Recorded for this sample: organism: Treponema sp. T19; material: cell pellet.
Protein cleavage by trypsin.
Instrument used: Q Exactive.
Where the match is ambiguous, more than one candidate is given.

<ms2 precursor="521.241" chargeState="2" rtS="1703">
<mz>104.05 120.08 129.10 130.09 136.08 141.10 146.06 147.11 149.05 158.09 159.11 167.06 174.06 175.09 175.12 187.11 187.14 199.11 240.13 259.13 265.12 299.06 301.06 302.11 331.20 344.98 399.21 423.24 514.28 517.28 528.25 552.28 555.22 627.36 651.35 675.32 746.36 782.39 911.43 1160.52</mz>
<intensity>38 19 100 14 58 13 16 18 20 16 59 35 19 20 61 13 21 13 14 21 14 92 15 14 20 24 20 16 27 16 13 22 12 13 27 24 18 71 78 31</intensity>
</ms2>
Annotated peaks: 175.12 [y1 +R], 399.21 [y3 +SH], 528.25 [y4 +E], 675.32 [y5 +F], 746.36 [y6 +A], 158.09 [y1-NH3], 120.08 [imm(F)]
Leading candidate: [Gln->pyro-Glu]-QSPAFESHR
Probability: 90%
PTMs: cyclisation to pyroglutamate on the N-terminus; Molecular formula: C45H64N14O15; Calculated mass: 1040.4676 Da; Intensity explained: 15%; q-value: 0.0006; Protein: ABC transmembrane type-1 domain-containing protein (HMPREF9195_00026, A0AA87THI1); Observed mass: 1040.467 Da; Residues the ladder does not order: Q1-P3, S7-H8